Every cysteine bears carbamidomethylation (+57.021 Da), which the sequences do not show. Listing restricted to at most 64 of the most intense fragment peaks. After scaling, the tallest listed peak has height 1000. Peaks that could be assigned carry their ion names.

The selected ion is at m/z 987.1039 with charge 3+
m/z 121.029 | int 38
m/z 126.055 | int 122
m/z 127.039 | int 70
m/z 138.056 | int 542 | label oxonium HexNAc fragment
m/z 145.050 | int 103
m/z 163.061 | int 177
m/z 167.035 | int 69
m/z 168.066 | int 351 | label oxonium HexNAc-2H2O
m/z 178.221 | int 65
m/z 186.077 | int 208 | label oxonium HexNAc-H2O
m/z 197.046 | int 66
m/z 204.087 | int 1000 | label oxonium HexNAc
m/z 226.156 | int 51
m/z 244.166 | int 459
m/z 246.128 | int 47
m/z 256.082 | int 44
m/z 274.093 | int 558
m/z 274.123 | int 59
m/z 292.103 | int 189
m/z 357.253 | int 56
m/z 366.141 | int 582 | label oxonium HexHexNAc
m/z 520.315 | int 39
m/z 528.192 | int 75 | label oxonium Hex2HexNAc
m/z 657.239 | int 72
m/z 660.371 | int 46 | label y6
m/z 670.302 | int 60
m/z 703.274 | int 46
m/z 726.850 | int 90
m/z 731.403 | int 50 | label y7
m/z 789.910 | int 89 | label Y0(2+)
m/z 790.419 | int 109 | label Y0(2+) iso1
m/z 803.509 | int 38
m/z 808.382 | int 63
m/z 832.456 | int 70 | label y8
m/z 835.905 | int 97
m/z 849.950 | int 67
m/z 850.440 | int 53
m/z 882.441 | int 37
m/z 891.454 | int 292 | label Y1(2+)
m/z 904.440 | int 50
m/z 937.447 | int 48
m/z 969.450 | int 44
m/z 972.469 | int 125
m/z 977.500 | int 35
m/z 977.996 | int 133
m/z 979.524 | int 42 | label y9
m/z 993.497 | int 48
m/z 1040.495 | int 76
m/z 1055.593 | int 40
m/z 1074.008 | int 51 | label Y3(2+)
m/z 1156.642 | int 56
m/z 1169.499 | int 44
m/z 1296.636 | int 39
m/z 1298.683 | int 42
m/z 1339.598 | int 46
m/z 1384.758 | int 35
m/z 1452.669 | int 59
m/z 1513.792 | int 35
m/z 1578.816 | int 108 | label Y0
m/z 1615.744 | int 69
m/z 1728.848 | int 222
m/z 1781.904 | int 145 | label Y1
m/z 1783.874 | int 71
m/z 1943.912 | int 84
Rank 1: SLGEVNFTATAEALR, glycosylated (about 1378 Da of glycan, composition uncertain), taking the precursor as the M+2 isotope peak
Posterior probability: 90%

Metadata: Enzymatic digestion was performed using trypsin. Mass spectrometer: Orbitrap Fusion Lumos. Fragmentation method: HCD.